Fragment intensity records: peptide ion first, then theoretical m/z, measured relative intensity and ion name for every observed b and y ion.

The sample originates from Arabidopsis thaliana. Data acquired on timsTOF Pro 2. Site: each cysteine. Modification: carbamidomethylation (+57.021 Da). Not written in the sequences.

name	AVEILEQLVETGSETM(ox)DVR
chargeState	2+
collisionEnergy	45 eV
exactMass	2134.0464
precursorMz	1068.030
mass	RelativeIntensity	Ion
413.239	63	b4
526.324	45	b5
536.250	62	y4
637.297	26	y5
655.366	38	b6
766.340	43	y6
783.425	59	b7
853.372	54	y7
896.509	100	b8
910.393	64	y8
995.577	69	b9
1011.441	85	y9
1124.620	64	b10
1140.484	47	y10
1225.667	46	b11
1239.552	68	y11
1282.689	15	b12
1352.636	75	y12
1480.695	89	y13

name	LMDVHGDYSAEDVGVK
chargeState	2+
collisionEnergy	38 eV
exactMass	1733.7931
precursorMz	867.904
mass	RelativeIntensity	Ion
303.203	100	y3
596.286	82	b5
804.410	8	y8
967.473	48	y9
1018.430	42	b9
1139.521	40	y11
1276.580	55	y12
1333.536	39	b12

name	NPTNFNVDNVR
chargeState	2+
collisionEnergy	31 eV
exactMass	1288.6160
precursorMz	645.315
mass	RelativeIntensity	Ion
313.151	87	b3
388.230	92	y3
427.194	49	b4
503.257	72	y4
602.326	70	y5
716.369	100	y6
787.373	34	b7
863.437	55	y7
902.400	83	b8
977.480	46	y8
1078.528	83	y9

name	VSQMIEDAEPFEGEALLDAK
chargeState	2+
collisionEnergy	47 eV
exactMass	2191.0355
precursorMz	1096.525
mass	RelativeIntensity	Ion
315.166	80	b3
446.207	71	b4
559.291	52	b5
559.345	50	y5
630.382	22	y6
688.333	100	b6
874.398	55	b8
1003.440	29	b9
1189.610	75	y11
1318.652	42	y12
1389.690	63	y13
1562.668	59	b14
1633.759	29	y15

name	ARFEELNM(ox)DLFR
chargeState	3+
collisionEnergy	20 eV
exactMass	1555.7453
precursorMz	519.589
mass	RelativeIntensity	Ion
322.187	88	y2
435.271	49	y3
550.298	67	y4
633.299	39	b5
697.334	83	y5
746.383	100	b6